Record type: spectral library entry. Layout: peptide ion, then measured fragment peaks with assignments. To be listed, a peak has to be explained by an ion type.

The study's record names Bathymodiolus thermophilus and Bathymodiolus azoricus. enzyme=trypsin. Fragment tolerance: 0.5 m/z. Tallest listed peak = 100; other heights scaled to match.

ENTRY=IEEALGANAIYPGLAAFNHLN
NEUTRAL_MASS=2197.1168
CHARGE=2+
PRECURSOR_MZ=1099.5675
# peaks
- 698.43; 5 (y6-NH3)
- 715.34; 5 (y6)
- 781.47; 5 (b8-NH3)
- 786.49; 8 (y7)
- 798.51; 5 (b8)
- 851.45; 4 (b9-H2O)
- 852.50; 13 (b9-NH3)
- 869.40; 15 (b9)
- 870.54; 10 (b9 isotope)
- 899.48; 7 (y8)
- 956.55; 7 (y9)
- 964.63; 6 (b10-H2O)
- 965.56; 10 (b10-NH3)
- 966.47; 6 (b10-NH3 isotope)
- 982.57; 21 (b10)
- 983.61; 11 (b10 isotope)
- 1036.57; 5 (y10-NH3)
- 1053.55; 100 (y10)
- 1054.54; 51 (y10 isotope)
- 1128.65; 11 (b11-NH3)
- 1129.52; 7 (b11-NH3 isotope)
- 1145.71; 38 (b11)
- 1146.69; 25 (b11 isotope)
- 1216.64; 64 (y11)
- 1217.57; 40 (y11 isotope)
- 1329.64; 20 (y12)
- 1330.77; 21 (y12 isotope)
- 1395.89; 7 (b14-NH3)
- 1400.72; 6 (y13)
- 1412.92; 5 (b14)
- 1483.87; 11 (b15)
- 1484.90; 4 (b15 isotope)
- 1514.90; 8 (y14)
- 1515.79; 6 (y14 isotope)
- 1585.88; 6 (y15)
- 1642.83; 8 (y16)
- 1643.96; 9 (y16 isotope)
END
Estimated confidence: 0.99

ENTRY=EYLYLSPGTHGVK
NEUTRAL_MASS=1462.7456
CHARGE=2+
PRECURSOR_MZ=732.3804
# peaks
- 265.26; 6 (a2)
- 293.22; 7 (b2)
- 388.24; 8 (b3-H2O)
- 406.26; 13 (b3)
- 440.29; 4 (y4)
- 529.97; 5 (y10²⁺)
- 551.28; 8 (b4-H2O)
- 569.31; 7 (b4)
- 570.36; 3 (b4 isotope)
- 586.56; 19 (y11²⁺)
- 598.36; 4 (y6)
- 654.47; 7 (a5)
- 664.38; 8 (b5-H2O)
- 668.07; 3 (y12²⁺)
- 682.30; 12 (b5)
- 683.39; 5 (b5 isotope)
- 695.44; 61 (y7)
- 696.43; 22 (y7 isotope)
- 723.49; 100 (precursor-H2O²⁺)
- 751.43; 8 (b6-H2O)
- 769.46; 7 (b6)
- 770.51; 3 (b6 isotope)
- 782.44; 71 (y8)
- 783.48; 23 (y8 isotope)
- 895.52; 38 (y9)
- 896.57; 18 (y9 isotope)
- 1058.52; 30 (y10)
- 1059.58; 12 (y10 isotope)
- 1161.53; 4 (b10)
- 1171.65; 12 (y11)
- 1172.61; 7 (y11 isotope)
END
Estimated confidence: 0.99

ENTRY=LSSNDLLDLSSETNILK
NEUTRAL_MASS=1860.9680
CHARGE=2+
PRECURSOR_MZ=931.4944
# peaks
- 588.41; 15 (y5)
- 699.44; 11 (y6-H2O)
- 717.50; 25 (y6)
- 726.64; 16 (b7-NH3)
- 743.54; 12 (b7)
- 804.48; 32 (y7)
- 805.40; 16 (y7 isotope)
- 841.53; 21 (b8-NH3)
- 858.65; 33 (b8)
- 891.48; 100 (y8)
- 892.61; 22 (y8 isotope)
- 953.56; 22 (b9-H2O)
- 971.50; 34 (b9)
- 972.52; 17 (b9 isotope)
- 1004.68; 71 (y9)
- 1101.70; 24 (y10-H2O)
- 1119.69; 77 (y10)
- 1120.69; 15 (y10 isotope)
- 1232.82; 40 (y11)
- 1662.08; 24 (y15)
END
Estimated confidence: 0.99

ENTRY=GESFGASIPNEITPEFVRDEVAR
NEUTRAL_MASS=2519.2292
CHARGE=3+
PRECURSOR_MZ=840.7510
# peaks
- 403.24; 2 (b4-H2O)
- 549.30; 2 (b6)
- 609.56; 2 (y10²⁺)
- 660.21; 6 (y11²⁺)
- 731.41; 11 (b8-H2O)
- 732.49; 3 (b8-H2O isotope)
- 749.44; 6 (b8)
- 779.06; 4 (y21³⁺)
- 886.74; 100 (y15²⁺)
- 943.28; 20 (y16²⁺)
- 986.79; 37 (y17²⁺)
- 1022.27; 9 (y18²⁺)
- 1050.79; 21 (y19²⁺)
- 1124.26; 5 (y20²⁺)
END
Estimated confidence: 0.99